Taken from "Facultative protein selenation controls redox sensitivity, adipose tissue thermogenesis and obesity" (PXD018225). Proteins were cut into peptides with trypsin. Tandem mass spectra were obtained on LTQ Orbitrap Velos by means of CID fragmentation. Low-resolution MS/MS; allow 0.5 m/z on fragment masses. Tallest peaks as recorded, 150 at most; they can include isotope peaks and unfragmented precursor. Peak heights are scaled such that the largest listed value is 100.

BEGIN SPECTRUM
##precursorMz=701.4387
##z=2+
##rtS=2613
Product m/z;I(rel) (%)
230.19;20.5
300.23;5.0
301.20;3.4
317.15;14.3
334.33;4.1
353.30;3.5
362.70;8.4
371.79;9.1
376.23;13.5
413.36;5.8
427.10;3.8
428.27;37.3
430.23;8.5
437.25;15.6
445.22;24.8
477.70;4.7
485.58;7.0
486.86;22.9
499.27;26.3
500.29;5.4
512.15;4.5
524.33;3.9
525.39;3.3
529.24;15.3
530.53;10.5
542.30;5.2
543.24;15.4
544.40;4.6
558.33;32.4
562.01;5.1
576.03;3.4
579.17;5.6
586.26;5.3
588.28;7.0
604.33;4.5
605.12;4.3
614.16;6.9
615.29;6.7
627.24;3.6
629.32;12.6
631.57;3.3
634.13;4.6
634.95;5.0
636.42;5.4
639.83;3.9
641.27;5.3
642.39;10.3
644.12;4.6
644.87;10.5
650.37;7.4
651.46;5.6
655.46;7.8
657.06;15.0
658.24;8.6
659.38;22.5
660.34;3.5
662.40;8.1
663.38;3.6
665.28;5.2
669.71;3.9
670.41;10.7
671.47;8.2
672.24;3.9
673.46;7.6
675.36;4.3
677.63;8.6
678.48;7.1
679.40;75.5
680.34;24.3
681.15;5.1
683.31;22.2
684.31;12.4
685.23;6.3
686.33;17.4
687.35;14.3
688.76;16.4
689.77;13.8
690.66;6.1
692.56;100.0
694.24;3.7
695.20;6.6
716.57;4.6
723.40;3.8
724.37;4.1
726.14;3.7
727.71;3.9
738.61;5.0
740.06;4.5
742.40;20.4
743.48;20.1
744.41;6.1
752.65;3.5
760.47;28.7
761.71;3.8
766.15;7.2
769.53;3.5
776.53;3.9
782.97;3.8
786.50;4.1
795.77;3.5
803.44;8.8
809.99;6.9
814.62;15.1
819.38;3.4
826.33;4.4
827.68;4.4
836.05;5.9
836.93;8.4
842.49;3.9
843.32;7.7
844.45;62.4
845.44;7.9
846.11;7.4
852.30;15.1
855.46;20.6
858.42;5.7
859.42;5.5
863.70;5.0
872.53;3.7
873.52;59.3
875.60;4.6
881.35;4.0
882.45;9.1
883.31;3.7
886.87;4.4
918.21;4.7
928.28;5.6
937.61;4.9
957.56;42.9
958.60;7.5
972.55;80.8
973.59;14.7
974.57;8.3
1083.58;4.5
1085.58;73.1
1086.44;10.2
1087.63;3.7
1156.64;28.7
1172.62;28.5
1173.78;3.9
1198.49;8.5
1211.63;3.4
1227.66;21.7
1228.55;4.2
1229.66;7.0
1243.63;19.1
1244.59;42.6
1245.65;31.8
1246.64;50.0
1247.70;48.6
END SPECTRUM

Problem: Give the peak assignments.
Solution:
* 430.23 = y4
* 529.24 = y5 +V
* 642.39 = y6 +I
* 743.48 = y7 +T
* 844.45 = y8 +T
* 957.56 = y9 +L
* 1085.58 = y10 +Q
* 445.22 = b2 +[TMT6plex]-SQ
* 558.33 = b3 +L
* 659.38 = b4 +T
* 760.47 = b5 +T
* 873.52 = b6 +I
* 972.55 = b7 +V
* 1156.64 = b9 +LA
* 1227.66 = b10 +A
* 428.27 = b2-17
* 641.27 = b4-18
* 742.40 = b5-18
* 855.46 = b6-18
* 317.15 = y3 or b1
* 692.56 = precursor-18^2
* 660.34 = b4 13C
* 744.41 = y7 13C
* 958.60 = y9 13C
* 973.59 = b7 13C
* 1086.44 = y10 13C
* 1228.55 = b10 13C

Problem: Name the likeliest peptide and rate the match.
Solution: [TMT6plex]-SQLTTIVLAAR, probability 99%

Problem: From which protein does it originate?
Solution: Putative divalent cation/proton antiporter TMEM165 (Tmem165, P52875), residues 252 to 262.

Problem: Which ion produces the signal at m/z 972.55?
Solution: You are looking at b7 at m/z 972.55, which corresponds to the first 7 residues (SQLTTIV), charge 1+.

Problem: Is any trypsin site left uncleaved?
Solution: Zero.